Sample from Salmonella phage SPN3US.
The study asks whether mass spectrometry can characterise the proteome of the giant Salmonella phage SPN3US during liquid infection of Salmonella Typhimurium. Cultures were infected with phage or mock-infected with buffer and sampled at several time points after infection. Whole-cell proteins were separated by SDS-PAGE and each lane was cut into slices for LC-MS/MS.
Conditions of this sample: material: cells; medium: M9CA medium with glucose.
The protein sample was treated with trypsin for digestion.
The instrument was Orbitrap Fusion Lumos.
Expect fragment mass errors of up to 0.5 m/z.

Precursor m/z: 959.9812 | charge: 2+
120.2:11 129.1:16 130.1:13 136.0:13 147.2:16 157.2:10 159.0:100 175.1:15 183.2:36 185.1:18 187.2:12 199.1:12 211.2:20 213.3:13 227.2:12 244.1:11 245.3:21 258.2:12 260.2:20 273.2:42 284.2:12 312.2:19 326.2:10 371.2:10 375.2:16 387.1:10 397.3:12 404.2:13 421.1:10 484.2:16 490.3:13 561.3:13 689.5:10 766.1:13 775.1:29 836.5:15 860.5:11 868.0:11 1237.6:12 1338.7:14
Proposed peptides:
- IAWPLTGDTQFQADDLK, probability 99%
Modifications: none
Share of listed intensity explained: 50%
Cleavages seen: 11 of 16
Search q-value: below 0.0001
Order not fixed by the main ion series: I1-A2, P4-L5, G7-Q10
Assigned peaks:
120.2 11 Imm-F
129.1 16 y1-18
130.1 13 none
136.0 13 none
147.2 16 y1
157.2 10 a2
159.0 100 Imm-W
175.1 15 none
183.2 36 none
185.1 18 b2
187.2 12 none
199.1 12 none
211.2 20 none
213.3 13 none
227.2 12 none
244.1 11 none
245.3 21 none
258.2 12 none
260.2 20 y2
273.2 42 none
284.2 12 none
312.2 19 none
326.2 10 none
371.2 10 b3
375.2 16 y3
387.1 10 none
397.3 12 none
404.2 13 none
421.1 10 none
484.2 16 none
490.3 13 y4
561.3 13 y5
689.5 10 y6
766.1 13 y14-18^2
775.1 29 y14^2
836.5 15 y7
860.5 11 none
868.0 11 y15^2
1237.6 12 y11
1338.7 14 y12